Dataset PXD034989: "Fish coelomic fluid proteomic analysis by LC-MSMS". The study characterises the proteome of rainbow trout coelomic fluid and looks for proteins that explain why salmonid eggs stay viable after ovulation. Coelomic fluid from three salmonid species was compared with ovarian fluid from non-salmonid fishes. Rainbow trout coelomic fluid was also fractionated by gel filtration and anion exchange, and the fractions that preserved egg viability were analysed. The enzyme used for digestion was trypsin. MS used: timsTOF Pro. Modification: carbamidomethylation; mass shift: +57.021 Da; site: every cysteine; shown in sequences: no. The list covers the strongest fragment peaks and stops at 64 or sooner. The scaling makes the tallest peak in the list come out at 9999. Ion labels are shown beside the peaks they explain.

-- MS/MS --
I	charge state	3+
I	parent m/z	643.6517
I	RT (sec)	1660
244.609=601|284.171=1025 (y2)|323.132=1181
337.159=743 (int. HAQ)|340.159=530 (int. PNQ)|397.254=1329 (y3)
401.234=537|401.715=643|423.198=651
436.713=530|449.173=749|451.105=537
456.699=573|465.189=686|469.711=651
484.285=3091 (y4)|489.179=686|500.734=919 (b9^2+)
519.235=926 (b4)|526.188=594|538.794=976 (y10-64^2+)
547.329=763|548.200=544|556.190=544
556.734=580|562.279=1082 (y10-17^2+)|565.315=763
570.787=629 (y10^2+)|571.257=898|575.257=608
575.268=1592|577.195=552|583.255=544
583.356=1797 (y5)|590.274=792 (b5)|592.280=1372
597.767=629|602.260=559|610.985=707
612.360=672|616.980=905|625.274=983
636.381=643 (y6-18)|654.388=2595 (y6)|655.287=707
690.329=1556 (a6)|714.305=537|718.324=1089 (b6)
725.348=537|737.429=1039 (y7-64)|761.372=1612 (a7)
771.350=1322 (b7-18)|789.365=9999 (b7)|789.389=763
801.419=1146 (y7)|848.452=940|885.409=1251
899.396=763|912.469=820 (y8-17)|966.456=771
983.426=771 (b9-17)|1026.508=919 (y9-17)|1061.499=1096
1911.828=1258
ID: FYAHAQAPNQM[Oxidation]AVSLHK
Estimated confidence: confident, 99%
Mods: oxidation on M11 | Calculated mass: 1927.9363 Da | Mass error: -1.6 ppm | Matched intensity: 55% | Bond coverage: 11 of 16 | Source protein: Cerebellin 13 (cbln13, A0A8C2GNA8) | Residues the ladder does not order: F1-H4, P8-N9, H16-K17